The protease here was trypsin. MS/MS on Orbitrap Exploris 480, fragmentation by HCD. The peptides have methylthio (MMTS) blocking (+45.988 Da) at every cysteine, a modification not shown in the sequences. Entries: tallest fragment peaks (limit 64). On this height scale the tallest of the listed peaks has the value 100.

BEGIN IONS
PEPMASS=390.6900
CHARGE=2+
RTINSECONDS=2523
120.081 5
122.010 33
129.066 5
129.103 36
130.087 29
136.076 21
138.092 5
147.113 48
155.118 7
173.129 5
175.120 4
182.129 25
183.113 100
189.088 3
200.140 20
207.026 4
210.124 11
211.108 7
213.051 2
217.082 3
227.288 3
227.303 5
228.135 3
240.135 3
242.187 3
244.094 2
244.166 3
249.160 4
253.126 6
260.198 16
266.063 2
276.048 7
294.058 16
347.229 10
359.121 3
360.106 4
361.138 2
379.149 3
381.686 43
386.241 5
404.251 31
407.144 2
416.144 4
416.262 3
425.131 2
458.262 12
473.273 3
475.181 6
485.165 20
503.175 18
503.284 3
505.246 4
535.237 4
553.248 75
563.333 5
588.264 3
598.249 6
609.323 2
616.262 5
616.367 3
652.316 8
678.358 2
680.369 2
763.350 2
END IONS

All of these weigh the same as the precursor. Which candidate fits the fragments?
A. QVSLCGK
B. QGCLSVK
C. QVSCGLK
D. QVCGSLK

Best fit: D

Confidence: very high, 99%
Fragment annotation: y_1-H2O = 129.103, y_1-NH3 = 130.087, y_1 = 147.113, a_2 = 200.140, int CG = 207.026, b_2-H2O = 210.124, b_2-NH3 = 211.108, b_2 = 228.135, y_2-H2O = 242.187, y_2 = 260.198, int CGS-H2O = 276.048, int CGS = 294.058, y_3 = 347.229, b_3-H2O = 359.121, b_3-NH3 = 360.106, parent-H2O^2 = 381.686, y_4-H2O = 386.241, y_4 = 404.251, int CGSL = 407.144, b_4-H2O = 416.144, b_5-H2O = 503.175, y_5-H2O = 535.237, y_5 = 553.248, b_6-H2O = 616.262, y_6 = 652.316